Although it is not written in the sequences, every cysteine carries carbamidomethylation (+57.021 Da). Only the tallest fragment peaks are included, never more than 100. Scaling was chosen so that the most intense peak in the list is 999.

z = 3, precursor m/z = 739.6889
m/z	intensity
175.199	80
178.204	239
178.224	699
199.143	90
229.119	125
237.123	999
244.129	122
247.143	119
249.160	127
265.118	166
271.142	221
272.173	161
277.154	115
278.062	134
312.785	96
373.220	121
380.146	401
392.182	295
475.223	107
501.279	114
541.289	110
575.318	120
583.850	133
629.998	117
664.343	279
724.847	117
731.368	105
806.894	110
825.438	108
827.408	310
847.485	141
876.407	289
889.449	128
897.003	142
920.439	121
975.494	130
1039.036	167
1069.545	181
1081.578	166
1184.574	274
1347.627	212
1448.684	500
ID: TYDLYITYDK[GG]YYQTPR
Conf.: very strong
Alternative assignments: none in contention
Formula: C103H145N23O32
Theoretical neutral mass: 2216.0426 Da
Bonds covered: 11 of 15
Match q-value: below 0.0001
Stretches of unproven order: T1-Y2, L4-I6, P15-R16
Ion assignments: a2 = 237.123, y10 = 1448.684, b3 = 380.146, y6 = 827.408, internal-YDL = 392.182, y5 = 664.343, y8 = 1184.574, y9 = 1347.627, y7 = 1069.545, b2 = 265.118, y2 = 272.173, internal-LY-CO = 249.160, internal-DL = 229.119, y3 = 373.220, y10 2+ = 724.847, internal-LY = 277.154, y4 = 501.279, b4-H2O = 475.223

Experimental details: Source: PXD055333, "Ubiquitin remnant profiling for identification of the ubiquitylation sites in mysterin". Species sampled: Homo sapiens. Sample conditions: strain: HEK293T; material: cells; genotype: mysterin wild type overexpression; extract: K-ε-GG ubiquitin remnant peptide enrichment. The sample was digested using trypsin. Instrument: Orbitrap Fusion Lumos; fragmentation: HCD.